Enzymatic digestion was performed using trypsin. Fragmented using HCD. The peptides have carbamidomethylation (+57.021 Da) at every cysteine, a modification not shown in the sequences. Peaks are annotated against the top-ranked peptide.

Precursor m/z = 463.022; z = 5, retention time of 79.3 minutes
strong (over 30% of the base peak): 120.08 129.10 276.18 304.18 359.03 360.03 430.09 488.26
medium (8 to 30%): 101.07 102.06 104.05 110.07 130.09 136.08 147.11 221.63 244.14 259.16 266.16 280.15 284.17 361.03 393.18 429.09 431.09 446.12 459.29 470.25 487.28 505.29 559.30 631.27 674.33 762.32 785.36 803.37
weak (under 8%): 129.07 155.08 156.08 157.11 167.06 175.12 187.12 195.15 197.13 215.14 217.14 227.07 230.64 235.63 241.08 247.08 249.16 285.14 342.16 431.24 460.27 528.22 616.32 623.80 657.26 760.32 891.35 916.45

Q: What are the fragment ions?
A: 101.07: immonium Q, 102.06: immonium E, 104.05: immonium M, 110.07: immonium H, 120.08: immonium F, 129.07: int AG, 129.10: y1-H2O+, 130.09: y1-NH3+, 147.11: y1+, 235.63: b4-H2O++, 247.08: int DM, 266.16: y2-H2O+, 276.18: a2+, 280.15: y5++, 284.17: y2+, 285.14: int FH, 304.18: b2+, 342.16: int GFH, 393.18: y7-H2O++, 431.24: y3+, 460.27: a4+, 470.25: b4-H2O+, 488.26: b4+, 559.30: y5+, 616.32: b5+, 623.80: b10-H2O++, 674.33: y6+, 785.36: y7-H2O+, 803.37: y7+, 916.45: y8+

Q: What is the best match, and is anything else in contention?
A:
1. RFPSQEEFKDMIEDAGFHK (prob. 99%)

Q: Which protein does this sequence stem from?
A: 2-methoxy-6-polyprenyl-1,4-benzoquinol methylase, mitochondrial (COQ5, Q5HYK3), residues 290 to 308.

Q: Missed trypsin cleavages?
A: The missed-cleavage count is 2, with no cut after R1 and K9.